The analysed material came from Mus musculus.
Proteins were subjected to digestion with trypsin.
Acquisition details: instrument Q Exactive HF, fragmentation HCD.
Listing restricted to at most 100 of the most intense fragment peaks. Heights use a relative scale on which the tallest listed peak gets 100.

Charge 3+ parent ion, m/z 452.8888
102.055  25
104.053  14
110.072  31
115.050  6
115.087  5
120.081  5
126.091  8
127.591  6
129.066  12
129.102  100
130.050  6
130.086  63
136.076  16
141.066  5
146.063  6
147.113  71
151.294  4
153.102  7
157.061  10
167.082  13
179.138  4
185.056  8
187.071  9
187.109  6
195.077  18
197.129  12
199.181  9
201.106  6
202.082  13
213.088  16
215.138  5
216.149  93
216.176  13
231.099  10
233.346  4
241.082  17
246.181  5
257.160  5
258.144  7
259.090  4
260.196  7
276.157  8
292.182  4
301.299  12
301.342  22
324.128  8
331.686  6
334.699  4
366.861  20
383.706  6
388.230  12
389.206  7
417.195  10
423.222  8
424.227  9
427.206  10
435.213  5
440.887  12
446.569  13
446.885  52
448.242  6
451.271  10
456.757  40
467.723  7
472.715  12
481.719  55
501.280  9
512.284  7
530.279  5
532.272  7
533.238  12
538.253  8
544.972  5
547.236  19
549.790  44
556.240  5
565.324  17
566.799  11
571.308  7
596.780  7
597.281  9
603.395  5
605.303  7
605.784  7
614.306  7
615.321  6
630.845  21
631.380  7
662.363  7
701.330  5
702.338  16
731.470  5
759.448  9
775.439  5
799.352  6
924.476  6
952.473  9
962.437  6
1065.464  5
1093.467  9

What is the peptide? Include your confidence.
EEGEHIREMVK
Confidence: 99%

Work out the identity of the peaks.
102.06 = a1, 104.05 = M immonium, 110.07 = H immonium, 129.10 = y1-H2O, 130.09 = y1-NH3, 147.11 = y1, 231.10 = a2, 241.08 = b2-H2O, 246.18 = y2, 259.09 = b2, 324.13 = internal-GEH, 331.69 = y5++, 366.86 = y9+++, 388.23 = y6++, 417.20 = b7-H2O++, 446.89 = prec-H2O+++, 448.24 = y7-NH3++, 456.76 = y7++, 481.72 = b8-H2O++, 547.24 = b9-H2O++, 549.79 = y9++, 556.24 = b9++, 596.78 = b10-H2O++, 597.28 = b10-H2O++ 13C, 605.30 = y10-H2O++, 605.78 = b10++, 614.31 = y10++, 662.36 = y5, 775.44 = y6, 962.44 = b8-H2O, 1093.47 = b9-H2O